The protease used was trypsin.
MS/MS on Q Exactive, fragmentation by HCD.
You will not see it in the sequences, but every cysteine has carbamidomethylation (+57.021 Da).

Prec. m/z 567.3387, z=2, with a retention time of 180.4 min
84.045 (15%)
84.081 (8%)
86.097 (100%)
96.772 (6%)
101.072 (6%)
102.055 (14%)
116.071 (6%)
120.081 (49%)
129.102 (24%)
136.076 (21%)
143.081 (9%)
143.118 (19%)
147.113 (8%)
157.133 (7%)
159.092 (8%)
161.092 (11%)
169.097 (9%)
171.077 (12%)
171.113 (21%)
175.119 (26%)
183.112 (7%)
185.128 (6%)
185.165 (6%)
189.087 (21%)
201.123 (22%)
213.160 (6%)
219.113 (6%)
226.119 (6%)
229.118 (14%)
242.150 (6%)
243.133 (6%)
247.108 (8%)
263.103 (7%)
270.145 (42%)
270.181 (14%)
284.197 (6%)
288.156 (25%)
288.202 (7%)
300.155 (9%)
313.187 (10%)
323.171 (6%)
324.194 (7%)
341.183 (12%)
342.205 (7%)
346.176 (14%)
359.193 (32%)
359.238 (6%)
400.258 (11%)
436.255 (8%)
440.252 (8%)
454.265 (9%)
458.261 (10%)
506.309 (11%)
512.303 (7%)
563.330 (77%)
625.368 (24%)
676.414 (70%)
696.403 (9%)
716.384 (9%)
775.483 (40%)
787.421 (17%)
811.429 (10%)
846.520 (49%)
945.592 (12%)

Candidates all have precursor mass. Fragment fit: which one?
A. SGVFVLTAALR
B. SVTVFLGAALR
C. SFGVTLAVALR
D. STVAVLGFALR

The answer is D, STVAVLGFALR. b and y ions matched to peaks: 3 for A, 5 for B, 3 for C and 13 for D.

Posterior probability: 99%
Interpreted peaks: {"imm L/I": 86.097, "imm F": 120.081, "internal VA-CO": 143.118, "internal AL-CO": 157.133, "a2": 161.092, "b2-H2O": 171.077, "internal VA": 171.113, "y1": 175.119, "internal TV-H2O": 183.112, "internal AL": 185.128, "internal VL-CO": 185.165, "b2": 189.087, "internal TV": 201.123, "internal VL": 213.160, "internal FA": 219.113, "b3-H2O": 270.145, "internal VAV": 270.181, "internal AVL": 284.197, "b3": 288.156, "y2": 288.202, "b4-H2O": 341.183, "b4": 359.193, "y3": 359.238, "b5-H2O": 440.252, "b5": 458.261, "y4": 506.309, "y5": 563.330, "y6": 676.414, "y7": 775.483, "y8": 846.520, "y9": 945.592}
Probably co-isolated: EVLVGIEFDAPQGPVK [z=3] - y1 147.113, b2 229.118, b3 342.205, y4 400.258, y6 625.368, y7 696.403, y8 811.429